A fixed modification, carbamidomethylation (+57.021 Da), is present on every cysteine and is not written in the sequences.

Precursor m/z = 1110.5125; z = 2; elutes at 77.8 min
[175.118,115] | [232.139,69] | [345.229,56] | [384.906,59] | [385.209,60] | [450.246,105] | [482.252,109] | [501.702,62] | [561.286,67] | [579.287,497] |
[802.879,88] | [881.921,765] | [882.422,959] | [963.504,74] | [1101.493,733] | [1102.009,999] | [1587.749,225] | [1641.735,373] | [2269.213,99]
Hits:
* EAAADASPTGAEADRIDEFAGR [90%]
Modified residues: none | Molecular formula: C91H142N28O37 | Monoisotopic mass: 2219.0091 Da | Intensity explained: 91% | Backbone bonds with an ion: 7 of 21 | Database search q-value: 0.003 | Neutral mass: 2219.010 Da | Residues whose order the peaks leave open: E1-D5, A6-S7, P8-D14, R15-D17, F19-A20
What each peak is: 175.12 (y1), 232.14 (y2), 450.25 (y4), 579.29 (y5), 963.50 (y8), 802.88 (y15^2), 881.92 (y17^2), 1641.74 (b17), 1587.75 (y15-17), 1101.49 (parent-18^2), 1102.01 (parent-17^2), 882.42 (y17^2 iso1)

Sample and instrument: Organisms in this study: Alteromonas macleodii and Ruegeria pomeroyi DSS-3. Sample details: strain: DSS-3; material: cells; medium: acetate. Protease used: trypsin. Data acquired on Orbitrap Fusion.